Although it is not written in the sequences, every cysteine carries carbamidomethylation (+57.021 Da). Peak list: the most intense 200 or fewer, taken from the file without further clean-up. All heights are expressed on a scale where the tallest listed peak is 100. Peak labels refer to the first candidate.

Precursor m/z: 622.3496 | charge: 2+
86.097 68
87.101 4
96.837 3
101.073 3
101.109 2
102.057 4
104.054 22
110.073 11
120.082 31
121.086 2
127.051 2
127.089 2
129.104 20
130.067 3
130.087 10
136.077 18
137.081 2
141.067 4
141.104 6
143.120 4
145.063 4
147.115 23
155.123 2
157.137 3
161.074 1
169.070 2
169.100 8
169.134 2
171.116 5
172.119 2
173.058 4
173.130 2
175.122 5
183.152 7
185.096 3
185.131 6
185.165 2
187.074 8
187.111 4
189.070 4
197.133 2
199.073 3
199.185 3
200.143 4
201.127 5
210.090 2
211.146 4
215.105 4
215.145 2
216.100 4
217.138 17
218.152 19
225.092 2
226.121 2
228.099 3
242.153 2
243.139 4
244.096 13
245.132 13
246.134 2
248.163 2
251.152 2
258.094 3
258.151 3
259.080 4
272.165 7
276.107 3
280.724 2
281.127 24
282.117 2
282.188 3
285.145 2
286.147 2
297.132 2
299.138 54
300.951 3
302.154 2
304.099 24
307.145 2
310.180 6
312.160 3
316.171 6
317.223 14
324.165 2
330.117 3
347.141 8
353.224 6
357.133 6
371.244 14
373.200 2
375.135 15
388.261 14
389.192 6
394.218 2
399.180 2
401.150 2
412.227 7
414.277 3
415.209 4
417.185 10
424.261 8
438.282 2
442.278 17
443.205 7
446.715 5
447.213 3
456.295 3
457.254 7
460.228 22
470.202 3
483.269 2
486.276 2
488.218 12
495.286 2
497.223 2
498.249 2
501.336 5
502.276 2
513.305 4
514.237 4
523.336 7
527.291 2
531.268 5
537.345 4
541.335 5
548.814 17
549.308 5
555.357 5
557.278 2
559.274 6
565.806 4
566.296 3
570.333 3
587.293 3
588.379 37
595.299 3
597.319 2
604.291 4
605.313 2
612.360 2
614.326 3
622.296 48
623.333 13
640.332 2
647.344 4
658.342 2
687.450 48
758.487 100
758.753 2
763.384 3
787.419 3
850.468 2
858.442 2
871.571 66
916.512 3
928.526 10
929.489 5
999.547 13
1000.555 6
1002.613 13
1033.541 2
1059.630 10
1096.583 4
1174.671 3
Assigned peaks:
147.115,y1 +K
310.180,y2 +Y
457.254,y3 +F
570.333,y4 +I
928.526,y8
999.547,y9 +A
548.814,y10(2+) +P
245.132,b2 +FP
316.171,b3 +A
460.228,b5 +GS
129.104,y1-H2O
130.087,y1-NH3
916.512,b9-H2O
217.138,a2
216.100,int(AGS)
226.121,int(PAG)
527.291,int(PAGSTL)
86.097,immonium L/I
101.109,immonium K
120.082,immonium F
136.077,immonium Y
87.101,immonium L/I M+1
121.086,immonium F M+1
137.081,immonium Y M+1
246.134,b2 M+1
1000.555,y9 M+1
Likeliest peptide: FPAGSTLIFYK - very likely
Molecular formula: C62H90N12O15
Monoisotopic mass: 1242.6649 Da
Precursor mass error: +15.9 ppm
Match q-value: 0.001
Observed mass: 1242.685 Da
Order taken from the database: G4-S5, T6-L7

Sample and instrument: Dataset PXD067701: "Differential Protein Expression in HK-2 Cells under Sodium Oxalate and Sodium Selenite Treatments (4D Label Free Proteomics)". Species sampled: Homo sapiens. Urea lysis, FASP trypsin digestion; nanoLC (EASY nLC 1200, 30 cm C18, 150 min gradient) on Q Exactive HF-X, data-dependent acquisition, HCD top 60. Recorded for this sample: strain: HK-2; material: cells; treatment: sodium oxalate. The digesting enzyme was trypsin. The fragments were produced by HCD.